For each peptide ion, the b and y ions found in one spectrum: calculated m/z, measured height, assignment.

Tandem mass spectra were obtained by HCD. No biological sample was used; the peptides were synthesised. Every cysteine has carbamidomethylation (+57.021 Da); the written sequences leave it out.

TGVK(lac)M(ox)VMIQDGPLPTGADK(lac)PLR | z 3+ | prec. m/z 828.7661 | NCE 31
159.076 7 b2
175.119 74 y1
258.145 13 b3
288.203 3 y2
385.256 33 y3
465.256 7 y8²⁺
513.783 67 y9²⁺
585.372 37 y4
596.291 2 b10²⁺
605.296 14 b5
700.399 5 y5
704.365 22 b6
704.875 5 y13²⁺
771.436 16 y6
825.446 10 y15²⁺
828.457 999 y7
835.405 41 b7
929.505 26 y8
940.501 11 y17²⁺
948.489 21 b8
1026.558 142 y9
1076.548 10 b9
1139.642 4 y10
1163.611 2 y20²⁺
1236.695 14 y11
1248.596 31 b11
1408.743 2 y13
1656.833 5 b15
1784.892 2 b17
1899.919 5 b18

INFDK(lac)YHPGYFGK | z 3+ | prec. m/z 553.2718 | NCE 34
147.113 159 y1
204.134 242 y2
228.134 229 b2
334.674 59 y6²⁺
351.203 210 y3
403.203 22 y7²⁺
484.735 28 y8²⁺
514.266 65 y4
571.287 160 y5
584.793 158 y9²⁺
642.306 150 y10²⁺
668.340 999 y6
715.841 215 y11²⁺
772.862 104 y12²⁺
805.399 270 y7
968.462 185 y8
1168.579 94 y9
1283.605 161 y10

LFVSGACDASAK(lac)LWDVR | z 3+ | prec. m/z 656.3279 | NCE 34
175.119 433 y1
261.160 420 b2
274.187 999 y2
360.228 54 b3
389.214 265 y3
575.294 489 y4
688.378 531 y5
888.494 349 y6
959.531 380 y7
1046.563 334 y8
1117.600 109 y9
1232.627 78 y10

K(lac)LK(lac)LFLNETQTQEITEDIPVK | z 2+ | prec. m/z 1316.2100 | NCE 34
147.113 147 y1
246.181 45 y2
314.207 422 b2
343.234 602 y3
456.318 212 y4
514.324 999 b3
571.345 100 y5
627.408 197 b4
700.388 67 y6
774.476 148 b5
801.435 168 y7
887.560 68 b6
914.519 68 y8
1043.562 78 y9
1171.620 47 y10
1272.668 97 y11
1400.727 43 y12
1501.774 93 y13
1630.817 71 y14
1744.860 78 y15

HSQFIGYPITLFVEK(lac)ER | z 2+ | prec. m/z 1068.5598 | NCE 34
175.119 141 y1
225.098 305 b2
304.162 14 y2
353.157 120 b3
500.225 230 b4
504.278 85 y3
613.309 152 b5
633.320 38 y4
670.331 77 b6
732.389 42 y5
833.394 127 b7
879.457 88 y6
992.541 55 y7
1093.589 104 y8
1206.673 43 y9
1257.663 14 b11
1303.726 999 y10
1466.789 158 y11
1523.810 645 y12
1636.895 217 y13
1783.963 146 y14
1912.021 78 y15
1999.053 44 y16

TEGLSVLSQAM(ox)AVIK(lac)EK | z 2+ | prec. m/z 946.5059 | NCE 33
147.113 242 y1
231.098 427 b2
276.155 161 y2
288.119 999 b3
401.203 144 b4
476.271 689 y3
488.235 96 b5
587.304 79 b6
589.356 645 y4
653.358 88 y11²⁺
688.424 212 y5
759.461 217 y6
906.496 206 y7
977.534 319 y8
986.515 24 b10
1105.592 187 y9
1192.624 650 y10
1305.708 494 y11
1404.777 141 y12
1491.809 157 y13

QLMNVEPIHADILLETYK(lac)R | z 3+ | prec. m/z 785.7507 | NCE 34
175.119 311 y1
242.150 368 b2
320.177 18 y4²⁺
373.190 145 b3
375.235 115 y2
487.233 28 b4
538.298 193 y3
586.302 29 b5
639.346 580 y4
647.356 128 y10²⁺
715.886 582 y11²⁺
768.389 853 y5
772.428 40 y12²⁺
820.954 394 y13²⁺
881.473 953 y6
885.475 77 y14²⁺
909.477 34 b16²⁺
935.009 45 y15²⁺
992.031 156 y16²⁺
994.557 839 y7
1057.551 230 y17²⁺
1107.641 468 y8
1222.668 813 y9
1293.705 999 y10
1430.764 489 y11
1543.848 71 y12
1640.901 354 y13
1769.943 32 y14